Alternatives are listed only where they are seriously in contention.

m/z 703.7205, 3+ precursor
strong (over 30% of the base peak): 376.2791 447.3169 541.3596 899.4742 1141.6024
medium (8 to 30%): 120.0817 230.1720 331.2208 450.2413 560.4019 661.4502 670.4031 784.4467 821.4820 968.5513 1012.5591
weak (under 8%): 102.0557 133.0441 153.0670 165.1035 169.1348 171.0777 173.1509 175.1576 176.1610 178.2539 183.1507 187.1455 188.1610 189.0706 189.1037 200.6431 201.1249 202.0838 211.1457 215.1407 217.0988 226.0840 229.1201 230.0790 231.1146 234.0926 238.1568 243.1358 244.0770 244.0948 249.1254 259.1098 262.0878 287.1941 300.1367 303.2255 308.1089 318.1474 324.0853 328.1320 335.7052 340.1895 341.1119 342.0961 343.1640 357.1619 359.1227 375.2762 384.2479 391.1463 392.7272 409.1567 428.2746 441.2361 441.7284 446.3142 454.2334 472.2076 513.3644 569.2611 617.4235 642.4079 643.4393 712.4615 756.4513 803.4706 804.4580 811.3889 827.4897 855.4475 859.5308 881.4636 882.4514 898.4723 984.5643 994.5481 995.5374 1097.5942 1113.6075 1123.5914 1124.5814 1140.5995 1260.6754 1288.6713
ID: [TMT6plex]-TPLENDLEFC[Carbamidomethyl]TLAK[TMT6plex]
Match confidence: 0.99
Share of listed intensity explained: 86% | Cleavages seen: 13 of 13 | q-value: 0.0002 | Observed mass: 2108.140 Da | Residues whose order the peaks leave open: none
Fragment ions:
| m/z | ion |
|---|---|
| 102.0557 | imm. E |
| 120.0817 | imm. F |
| 133.0441 | imm. C(cam) |
| 183.1507 | int PL-CO |
| 187.1455 | int TL-CO |
| 201.1249 | int DL-CO |
| 202.0838 | int ND-CO |
| 211.1457 | int PL |
| 215.1407 | int TL |
| 226.0840 | int EN-H2O |
| 229.1201 | int DL |
| 230.0790 | int ND |
| 230.1720 | cleaved tag |
| 234.0926 | int C[Carbamidomethyl]T-CO |
| 243.1358 | int LE |
| 244.0770 | int C[Carbamidomethyl]T-H2O |
| 244.0948 | int EN |
| 262.0878 | int C[Carbamidomethyl]T |
| 303.2255 | a1 |
| 308.1089 | int FC[Carbamidomethyl] |
| 331.2208 | b1 |
| 340.1895 | int PLE |
| 341.1119 | int END-H2O |
| 343.1640 | int NDL |
| 359.1227 | int END |
| 376.2791 | y1 |
| 391.1463 | int FC[Carbamidomethyl]T-H2O |
| 409.1567 | int FC[Carbamidomethyl]T |
| 428.2746 | b2 |
| 447.3169 | y2 |
| 454.2334 | int PLEN |
| 472.2076 | int LEND |
| 513.3644 | a3 |
| 541.3596 | b3 |
| 560.4019 | y3 |
| 569.2611 | int PLEND |
| 642.4079 | a4 |
| 643.4393 | y4-H2O |
| 661.4502 | y4 |
| 670.4031 | b4 |
| 756.4513 | a5 |
| 784.4467 | b5 |
| 803.4706 | y5-H2O |
| 804.4580 | y5-NH3 |
| 821.4820 | y5 |
| 881.4636 | b6-H2O |
| 882.4514 | b6-NH3 |
| 899.4742 | b6 |
| 968.5513 | y6 |
| 984.5643 | a7 |
| 994.5481 | b7-H2O |
| 995.5374 | b7-NH3 |
| 1012.5591 | b7 |
| 1097.5942 | y7 |
| 1113.6075 | a8 |
| 1123.5914 | b8-H2O |
| 1124.5814 | b8-NH3 |
| 1141.6024 | b8 |
| 1260.6754 | a9 |
| 1288.6713 | b9 |

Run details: Sample source (organism): Desulfitobacterium hafniense DCB-2. Conditions of this sample: strain: DCB-2; material: cells; extract: OFF-Gel peptide fraction; fraction: 01. Proteolytic enzyme: trypsin. Mass spectrometer Orbitrap Fusion Lumos, fragmentation HCD.